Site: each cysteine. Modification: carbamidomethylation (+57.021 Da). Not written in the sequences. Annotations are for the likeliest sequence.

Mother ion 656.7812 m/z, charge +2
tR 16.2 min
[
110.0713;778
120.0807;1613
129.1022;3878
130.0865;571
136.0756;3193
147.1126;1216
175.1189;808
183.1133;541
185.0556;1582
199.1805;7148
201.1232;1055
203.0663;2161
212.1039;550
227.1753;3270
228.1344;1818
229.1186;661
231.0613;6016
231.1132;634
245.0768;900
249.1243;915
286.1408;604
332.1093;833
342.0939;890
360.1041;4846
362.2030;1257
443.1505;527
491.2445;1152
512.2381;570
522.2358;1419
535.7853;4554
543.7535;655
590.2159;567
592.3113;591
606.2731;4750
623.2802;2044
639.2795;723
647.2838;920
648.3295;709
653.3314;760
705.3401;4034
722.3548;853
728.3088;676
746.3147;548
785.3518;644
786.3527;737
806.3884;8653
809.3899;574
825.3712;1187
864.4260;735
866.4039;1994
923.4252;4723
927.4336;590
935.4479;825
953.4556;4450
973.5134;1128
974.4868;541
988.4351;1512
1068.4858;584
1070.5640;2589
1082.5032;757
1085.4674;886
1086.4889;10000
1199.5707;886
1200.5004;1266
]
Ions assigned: {"147.1126": "y1", "362.2030": "y3", "491.2445": "y4", "606.2731": "y5", "705.3401": "y6", "806.3884": "y7", "953.4556": "y8", "1082.5032": "y9", "231.0613": "b2", "360.1041": "b3", "129.1022": "y1-H2O", "130.0865": "y1-NH3", "935.4479": "y8-H2O", "342.0939": "b3-H2O", "203.0663": "a2", "332.1093": "a3", "120.0807": "Imm-F"}
Candidates:
* DDEFTVDENTK	confident, 99%
Modifications: none | Chemical formula: C54H81N13O25 | Monoisotopic mass: 1311.5467 Da | Error: +0.9 ppm | Intensity explained: 40% | Bonds covered: 8 of 10 | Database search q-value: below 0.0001 | Observed mass: 1311.548 Da | Stretches of unproven order: N9-T10
Apparently also in the isolation window: IIYGGSVTGGTCK, charge 2, m/z 656.83; its peaks: b2 227.1753, y5 522.2358, y6 623.2802, y7 722.3548, y9 866.4039, y10 923.4252, y11 1086.4889, y12 1199.5707

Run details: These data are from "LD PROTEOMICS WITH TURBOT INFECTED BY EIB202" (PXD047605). The sample was obtained from Scophthalmus maximus. Experimental condition: material: liver lipid droplets; time: 48 hours post-injection; treatment: PBS injection (control). Digest: trypsin. Spectra from Q Exactive HF, fragmentation method HCD.